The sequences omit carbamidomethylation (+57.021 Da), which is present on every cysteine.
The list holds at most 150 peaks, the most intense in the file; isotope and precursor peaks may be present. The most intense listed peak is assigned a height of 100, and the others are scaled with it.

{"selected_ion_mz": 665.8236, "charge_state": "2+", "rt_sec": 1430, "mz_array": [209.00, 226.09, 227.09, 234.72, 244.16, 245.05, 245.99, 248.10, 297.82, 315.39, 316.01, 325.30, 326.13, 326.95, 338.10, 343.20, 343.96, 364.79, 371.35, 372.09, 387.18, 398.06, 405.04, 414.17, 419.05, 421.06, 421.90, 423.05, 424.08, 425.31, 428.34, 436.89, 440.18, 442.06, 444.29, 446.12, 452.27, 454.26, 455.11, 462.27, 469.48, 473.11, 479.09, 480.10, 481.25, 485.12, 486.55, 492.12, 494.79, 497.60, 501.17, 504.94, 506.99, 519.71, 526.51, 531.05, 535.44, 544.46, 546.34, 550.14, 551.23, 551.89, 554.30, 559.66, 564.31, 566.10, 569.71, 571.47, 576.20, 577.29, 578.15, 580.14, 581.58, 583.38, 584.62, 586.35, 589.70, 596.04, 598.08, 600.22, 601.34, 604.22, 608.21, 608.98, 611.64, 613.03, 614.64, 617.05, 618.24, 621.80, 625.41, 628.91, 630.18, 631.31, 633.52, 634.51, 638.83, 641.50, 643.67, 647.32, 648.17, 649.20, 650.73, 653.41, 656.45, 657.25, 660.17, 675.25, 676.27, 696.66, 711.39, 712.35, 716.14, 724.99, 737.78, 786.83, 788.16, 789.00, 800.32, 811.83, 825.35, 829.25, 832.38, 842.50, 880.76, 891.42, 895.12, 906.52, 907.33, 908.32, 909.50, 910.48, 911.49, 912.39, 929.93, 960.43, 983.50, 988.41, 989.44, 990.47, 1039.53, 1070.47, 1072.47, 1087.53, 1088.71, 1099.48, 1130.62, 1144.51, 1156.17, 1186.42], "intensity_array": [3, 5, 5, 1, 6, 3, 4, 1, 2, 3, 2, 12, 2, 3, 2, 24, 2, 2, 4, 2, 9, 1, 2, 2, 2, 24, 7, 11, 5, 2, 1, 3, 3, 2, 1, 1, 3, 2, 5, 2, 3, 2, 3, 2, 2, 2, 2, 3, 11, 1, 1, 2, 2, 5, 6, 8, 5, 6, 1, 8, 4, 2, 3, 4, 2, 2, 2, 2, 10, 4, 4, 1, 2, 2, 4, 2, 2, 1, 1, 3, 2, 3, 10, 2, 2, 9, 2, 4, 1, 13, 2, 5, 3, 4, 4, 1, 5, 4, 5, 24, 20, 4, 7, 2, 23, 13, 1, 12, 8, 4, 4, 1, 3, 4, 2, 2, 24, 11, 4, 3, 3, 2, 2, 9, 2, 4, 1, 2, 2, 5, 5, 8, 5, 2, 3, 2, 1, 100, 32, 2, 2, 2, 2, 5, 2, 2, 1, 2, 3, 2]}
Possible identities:
  DKVPTDGSPMQR 99%
PTMs: none; Molecular formula: C54H91N17O20S; Share of listed intensity explained: 31%; Backbone bonds with an ion: 6 of 11; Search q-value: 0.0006; Precursor neutral mass: 1329.633 Da; Order taken from the database: T5-D6, G7-S8, P9-R12
What each peak is:
  675.25 y6
  891.42 y8 +TD
  988.41 y9 +P
  494.79 y9++
  1087.53 y10 +V
  608.21 y11++ +K
  244.16 b2 +DK
  343.20 b3 +V
  440.18 b4 +P
  800.32 b8
  600.22 y5-H2O
  226.09 b2-H2O
  325.30 b3-H2O
  423.05 b4-NH3
  989.44 y9 isotope
  1088.71 y10 isotope

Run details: The protein sample was treated with trypsin for digestion. The experiment used CID for fragmentation. Fragment m/z values are accurate only to about 0.5.